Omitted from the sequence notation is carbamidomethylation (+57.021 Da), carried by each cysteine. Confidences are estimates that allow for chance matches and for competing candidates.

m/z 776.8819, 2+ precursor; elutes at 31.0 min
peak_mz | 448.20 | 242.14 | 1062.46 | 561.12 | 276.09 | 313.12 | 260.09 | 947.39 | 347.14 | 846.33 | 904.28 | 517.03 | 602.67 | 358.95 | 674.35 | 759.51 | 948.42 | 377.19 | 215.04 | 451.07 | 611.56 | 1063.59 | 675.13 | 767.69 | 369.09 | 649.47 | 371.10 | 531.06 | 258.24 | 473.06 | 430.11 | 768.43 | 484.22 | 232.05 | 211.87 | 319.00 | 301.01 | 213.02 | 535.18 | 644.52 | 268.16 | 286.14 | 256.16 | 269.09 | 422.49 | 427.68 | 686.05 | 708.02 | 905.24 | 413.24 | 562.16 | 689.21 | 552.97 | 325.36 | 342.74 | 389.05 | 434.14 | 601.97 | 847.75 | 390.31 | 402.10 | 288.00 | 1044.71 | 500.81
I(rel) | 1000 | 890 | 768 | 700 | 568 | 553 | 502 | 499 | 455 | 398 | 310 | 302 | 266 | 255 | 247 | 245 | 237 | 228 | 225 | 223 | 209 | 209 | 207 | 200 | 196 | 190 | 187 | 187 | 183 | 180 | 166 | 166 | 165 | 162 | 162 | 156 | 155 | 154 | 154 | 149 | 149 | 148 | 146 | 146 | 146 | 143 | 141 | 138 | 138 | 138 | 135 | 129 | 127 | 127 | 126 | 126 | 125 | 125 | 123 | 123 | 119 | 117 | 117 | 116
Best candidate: TASACDTATIITAEK
Match confidence: 99%
Alternatives: none
PTMs: only the fixed ones; Elemental formula: C63H109N17O26S; Calculated monoisotopic mass: 1551.7450 Da; Error: +2.7 ppm; Share of listed intensity explained: 50%; Source protein: Uncharacterized protein YbfG (ybfG, O31447); Residues: 286-300; Organism: Bacillus subtilis; Order not fixed by the main ion series: T1-S3, A4-C5, A8-T9, E14-K15
Identified fragments: a3 232.05; b3-18 242.14; b3 260.09; y2 276.09; b4-18 313.12; y3 347.14; y4 448.20; b5-18 473.06; y5 561.12; y5 isotope 562.16; y6 674.35; b7-18 689.21; p-18^2+ 767.69; y8 846.33; y9 947.39; y9 isotope 948.42; y10 1062.46; y10 isotope 1063.59

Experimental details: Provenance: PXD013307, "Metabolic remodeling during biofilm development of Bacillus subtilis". Source organism: Bacillus subtilis subsp. subtilis NCIB 3610 = ATCC 6051 = DSM 10. The sample: strain: NCIB 3610; material: pellicle biofilm cells; time: 32 h. Digestion of the proteins employed trypsin. How were the ions fragmented? By HCD. Fragment m/z values are accurate only to about 0.5.